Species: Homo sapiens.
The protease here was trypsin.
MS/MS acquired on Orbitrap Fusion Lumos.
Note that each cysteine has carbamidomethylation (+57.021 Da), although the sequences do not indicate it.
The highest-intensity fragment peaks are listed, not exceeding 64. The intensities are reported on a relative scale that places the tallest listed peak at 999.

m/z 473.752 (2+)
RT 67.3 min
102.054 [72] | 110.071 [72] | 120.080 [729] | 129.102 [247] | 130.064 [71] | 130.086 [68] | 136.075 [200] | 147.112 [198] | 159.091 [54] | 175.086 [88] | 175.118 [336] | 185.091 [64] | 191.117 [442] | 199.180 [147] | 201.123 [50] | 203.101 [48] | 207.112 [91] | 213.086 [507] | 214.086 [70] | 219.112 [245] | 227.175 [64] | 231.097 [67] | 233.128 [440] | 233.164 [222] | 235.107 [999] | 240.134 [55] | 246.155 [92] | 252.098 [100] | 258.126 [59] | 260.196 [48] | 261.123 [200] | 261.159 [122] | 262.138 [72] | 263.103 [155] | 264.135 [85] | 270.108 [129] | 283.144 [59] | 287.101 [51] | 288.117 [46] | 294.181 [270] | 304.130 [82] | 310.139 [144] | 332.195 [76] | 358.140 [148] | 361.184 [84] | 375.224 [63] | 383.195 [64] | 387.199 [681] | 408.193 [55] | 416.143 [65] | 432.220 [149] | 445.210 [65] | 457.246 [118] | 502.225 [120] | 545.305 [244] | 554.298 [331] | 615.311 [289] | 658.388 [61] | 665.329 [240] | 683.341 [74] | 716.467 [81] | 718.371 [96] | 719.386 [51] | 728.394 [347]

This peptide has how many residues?
Its length is 8 residues.

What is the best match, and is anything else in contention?
* AFLLDPDR: 0.98

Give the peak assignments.
175.118 y1; 387.199 y3; 502.225 y4; 615.311 y5; 728.394 y6; 219.112 b2; 332.195 b3; 191.117 a2; 120.080 immonium F

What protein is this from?
Protein HGH1 homolog (HGH1, Q9BTY7), residues 191 to 198.

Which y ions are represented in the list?
y1, y3, y4, y5 and y6.

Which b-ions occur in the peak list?
b2 and b3.

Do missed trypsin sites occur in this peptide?
No.